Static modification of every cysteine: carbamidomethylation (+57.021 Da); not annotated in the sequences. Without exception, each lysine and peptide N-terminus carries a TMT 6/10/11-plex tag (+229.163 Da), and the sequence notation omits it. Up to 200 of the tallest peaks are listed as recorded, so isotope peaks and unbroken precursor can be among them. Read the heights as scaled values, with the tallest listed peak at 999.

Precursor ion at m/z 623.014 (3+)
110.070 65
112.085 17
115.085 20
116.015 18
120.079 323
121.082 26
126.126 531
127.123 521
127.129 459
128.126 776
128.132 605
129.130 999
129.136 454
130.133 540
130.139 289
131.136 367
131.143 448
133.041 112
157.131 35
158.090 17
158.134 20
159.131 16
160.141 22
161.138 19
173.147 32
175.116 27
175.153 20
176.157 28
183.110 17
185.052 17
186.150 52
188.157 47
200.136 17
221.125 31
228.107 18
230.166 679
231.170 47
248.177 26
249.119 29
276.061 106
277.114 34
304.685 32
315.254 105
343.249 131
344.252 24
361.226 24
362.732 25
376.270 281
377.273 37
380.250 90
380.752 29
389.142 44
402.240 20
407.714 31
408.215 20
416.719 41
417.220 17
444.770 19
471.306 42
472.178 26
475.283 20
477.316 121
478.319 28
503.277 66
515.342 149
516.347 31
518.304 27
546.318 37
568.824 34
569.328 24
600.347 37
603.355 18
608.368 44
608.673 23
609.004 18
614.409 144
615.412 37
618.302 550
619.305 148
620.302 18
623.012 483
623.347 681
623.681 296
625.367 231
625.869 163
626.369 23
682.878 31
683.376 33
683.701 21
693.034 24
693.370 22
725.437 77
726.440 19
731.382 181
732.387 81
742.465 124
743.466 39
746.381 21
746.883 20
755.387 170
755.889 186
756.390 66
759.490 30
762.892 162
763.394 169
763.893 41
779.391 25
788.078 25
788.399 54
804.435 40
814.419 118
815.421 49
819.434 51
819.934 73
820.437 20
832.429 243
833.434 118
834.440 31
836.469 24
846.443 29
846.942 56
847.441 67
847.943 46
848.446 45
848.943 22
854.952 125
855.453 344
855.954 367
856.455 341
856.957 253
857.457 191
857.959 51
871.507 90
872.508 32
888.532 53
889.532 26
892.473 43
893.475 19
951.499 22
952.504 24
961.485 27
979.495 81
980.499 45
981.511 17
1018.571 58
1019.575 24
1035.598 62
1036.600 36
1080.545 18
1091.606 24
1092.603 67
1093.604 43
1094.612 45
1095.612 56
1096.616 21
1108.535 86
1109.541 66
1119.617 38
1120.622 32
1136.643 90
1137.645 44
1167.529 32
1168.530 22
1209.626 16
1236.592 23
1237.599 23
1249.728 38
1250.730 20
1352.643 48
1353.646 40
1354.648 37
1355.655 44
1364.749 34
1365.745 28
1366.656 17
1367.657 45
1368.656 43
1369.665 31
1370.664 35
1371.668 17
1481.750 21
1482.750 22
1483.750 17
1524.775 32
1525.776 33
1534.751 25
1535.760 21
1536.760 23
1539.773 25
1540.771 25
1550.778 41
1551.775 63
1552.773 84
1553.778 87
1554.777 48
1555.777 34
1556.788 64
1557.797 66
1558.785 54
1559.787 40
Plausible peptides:
* LCDLTFEQVRK [firm]
PTMs: only the fixed ones; Molecular formula: C77[13C]8H141N19[15N]2O23S; Monoisotopic mass: 1866.0439 Da; Source protein: Glycerophosphodiester phosphodiesterase 1 (Gde1, Q9JL56); Position in protein: 126-136; Neutral mass: 1866.020 Da
Identified fragments: reporter ion 129.130, reporter ion 128.126, parent^3 13C 623.347, whole tag 230.166, reporter ion 128.132, b3 618.302, reporter ion 130.133, reporter ion 126.126, reporter ion 127.123, parent^3 623.012, reporter ion 127.129, reporter ion 129.136, reporter ion 131.143, reporter ion 131.136, Imm-F 120.079, parent^3 13C2 623.681, reporter ion 130.139, y1 376.270, b5 832.429, y8^2 625.367, b4 731.382, y10^2 13C 763.394, y8^2 13C 625.869, y10^2 762.892, y2-NH3 515.342, b3 13C 619.305, y3-NH3 614.409, b1 343.249, y4-NH3 742.465, b5-H2O 814.419, b5 13C 833.434, Imm-C(cam) 133.041, CD internal 276.061, a1 315.254, y7 1136.643, y4^2 380.250, y5-NH3 871.507, b7 1108.535, b4 13C 732.387, b6 979.495, b2 503.277, b7 13C 1109.541, y6 1035.598, y6-NH3 1018.571, y5 888.532, b5-H2O 13C 815.421, whole tag 13C 231.170, b6 13C 980.499, y7 13C 1137.645, CDL internal 389.142, y10^2 13C2 763.893, a5 804.435, y4-NH3 13C 743.466, y7-NH3 1119.617, y8 1249.728, y1 13C 377.273, y3-NH3 13C 615.412, y6 13C 1036.600, y9 1364.749, FE internal 277.114, y7^2 568.824, y9^2 13C 683.376, y10 13C 1525.776, y10 1524.775, y5-NH3 13C 872.508, y7-NH3 13C 1120.622, TF-CO internal 221.125, y2-NH3 13C 516.347, y9^2 682.878, b5 13C2 834.440, y4 759.490, y4^2 13C 380.752, TF internal 249.119, y9 13C 1365.745, b6-H2O 961.485, y6^2 518.304, Imm-F 13C 121.082, y5 13C 889.532, y7^2 13C 569.328, a6 13C 952.504, b1 13C 344.252, y6-NH3 13C 1019.575, b8 1236.592, y8^2 13C2 626.369, b8 13C 1237.599, a6 951.499, b10^2 746.381, b10^2 13C 746.883, a2 475.283, y8 13C 1250.730, y5^2 444.770, a7 1080.545, Imm-R-NH3 112.085

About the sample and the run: The sample analysed here came from Mus musculus. Proteins were digested with trypsin. How were the spectra acquired? On Orbitrap Exploris 240, using HCD.